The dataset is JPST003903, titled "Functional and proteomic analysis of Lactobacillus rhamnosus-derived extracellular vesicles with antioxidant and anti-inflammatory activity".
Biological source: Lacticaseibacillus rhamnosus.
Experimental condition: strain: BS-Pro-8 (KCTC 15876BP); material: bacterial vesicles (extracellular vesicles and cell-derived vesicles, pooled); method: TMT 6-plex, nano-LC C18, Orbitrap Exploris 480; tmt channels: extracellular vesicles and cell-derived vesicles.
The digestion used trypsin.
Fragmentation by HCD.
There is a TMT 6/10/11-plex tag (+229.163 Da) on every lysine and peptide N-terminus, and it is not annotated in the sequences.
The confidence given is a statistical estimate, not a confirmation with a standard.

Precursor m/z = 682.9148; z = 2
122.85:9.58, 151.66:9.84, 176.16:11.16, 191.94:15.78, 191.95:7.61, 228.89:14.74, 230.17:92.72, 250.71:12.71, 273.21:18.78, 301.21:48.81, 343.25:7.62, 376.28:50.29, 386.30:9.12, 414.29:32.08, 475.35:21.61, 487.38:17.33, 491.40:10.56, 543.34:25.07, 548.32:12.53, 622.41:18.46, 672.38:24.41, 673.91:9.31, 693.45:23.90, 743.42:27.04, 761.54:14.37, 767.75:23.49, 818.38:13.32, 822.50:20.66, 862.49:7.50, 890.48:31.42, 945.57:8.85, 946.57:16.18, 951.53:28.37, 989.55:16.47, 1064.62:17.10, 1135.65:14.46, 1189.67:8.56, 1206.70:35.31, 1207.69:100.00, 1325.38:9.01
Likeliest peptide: AIEEAFVK
P(correct): 99%
Modified residues: only the fixed ones; Precursor error: +2.5 ppm; Share of listed intensity explained: 58%; Bonds covered: 7 of 7; Observed mass: 1363.815 Da; Order not shown by the fragments: none
Ions assigned: 230.17 -> whole tag; 376.28 -> y1; 301.21 -> b1; 414.29 -> b2; 890.48 -> b6; 951.53 -> y6; 743.42 -> b5; 543.34 -> b3; 672.38 -> b4; 693.45 -> y4; 475.35 -> y2; 822.50 -> y5; 273.21 -> a1; 622.41 -> y3; 1064.62 -> y7; 989.55 -> b7; 673.91 -> precursor-H2O++; 386.30 -> a2; 862.49 -> a6